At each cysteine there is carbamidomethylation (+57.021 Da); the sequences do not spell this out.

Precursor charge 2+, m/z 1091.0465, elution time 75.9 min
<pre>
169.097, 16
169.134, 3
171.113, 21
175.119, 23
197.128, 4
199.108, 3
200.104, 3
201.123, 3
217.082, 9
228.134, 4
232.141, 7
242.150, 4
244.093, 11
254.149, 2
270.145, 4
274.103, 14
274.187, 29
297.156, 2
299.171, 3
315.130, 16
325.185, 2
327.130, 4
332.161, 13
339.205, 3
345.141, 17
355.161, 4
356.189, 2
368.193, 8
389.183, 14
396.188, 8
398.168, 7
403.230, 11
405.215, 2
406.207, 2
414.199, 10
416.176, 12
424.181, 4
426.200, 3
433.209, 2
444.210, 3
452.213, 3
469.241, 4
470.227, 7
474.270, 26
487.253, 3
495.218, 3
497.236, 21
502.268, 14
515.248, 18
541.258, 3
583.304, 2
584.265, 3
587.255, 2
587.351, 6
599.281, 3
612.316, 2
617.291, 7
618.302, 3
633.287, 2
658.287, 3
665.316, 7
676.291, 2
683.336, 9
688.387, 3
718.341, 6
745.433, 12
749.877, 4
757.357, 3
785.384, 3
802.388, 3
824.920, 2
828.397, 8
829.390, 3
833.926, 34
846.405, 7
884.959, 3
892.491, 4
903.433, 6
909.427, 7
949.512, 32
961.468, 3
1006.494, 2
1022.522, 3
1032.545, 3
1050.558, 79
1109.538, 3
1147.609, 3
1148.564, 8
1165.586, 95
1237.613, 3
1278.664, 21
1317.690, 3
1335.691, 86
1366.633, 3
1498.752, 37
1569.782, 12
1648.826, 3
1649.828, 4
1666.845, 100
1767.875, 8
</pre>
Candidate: VAAGDTPAYGIN[+0.9840]TGFGTLAEVR [99%]
Formula: C96H149N25O33
Calculated monoisotopic mass: 2180.0750 Da
Precursor error: +1.6 ppm
Bond coverage: 18 of 21
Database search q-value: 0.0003
Source protein: Histidine ammonia-lyase (hutH, Q1D6R1)
Protein's organism: Myxococcus xanthus
Neutral mass: 2180.078 Da
Order taken from the database: V1-A2, F15-T17
Labelled peaks:
1666.845: y16
1165.586: y11
1335.691: y13
1050.558: y10
1498.752: y14
833.926: y16²⁺
949.512: y9
274.187: y2
474.270: y4
175.119: y1
171.113: b2
497.236: b6-H2O
1278.664: y12
515.248: b6
345.141: int. AGDT
315.130: int. AAGD
169.097: int. PA
389.183: int. PAYG
502.268: int. PAYGI
274.103: int. GDT
332.161: int. PAY
1569.782: y15
244.093: int. AGD
403.230: y3
414.199: b5
683.336: b8
217.082: int. DT
828.397: b9-H2O
396.188: b5-H2O
1767.875: y17
1148.564: y11-NH3
617.291: int. PAYGIN[+0.9840]
846.405: b9
587.351: y5
1649.828: y16-NH3
270.145: int. TPA
749.877: y14²⁺
892.491: y8
242.150: b3
200.104: int. AAG
1648.826: y16-H2O
1032.545: y10-H2O
487.253: a6
1317.690: y13-H2O
961.468: y19-H2O²⁺
299.171: b4
199.108: int. TP
433.209: int. TPAY
824.920: y16-H2O²⁺
583.304: y11²⁺
405.215: int. AYGI

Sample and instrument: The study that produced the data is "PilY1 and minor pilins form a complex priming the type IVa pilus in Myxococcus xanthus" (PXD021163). The sample analysed here came from Myxococcus xanthus DK 1622. Conditions of this sample: strain: DK1622 derivative. Protease used: trypsin. Data were collected on Q Exactive.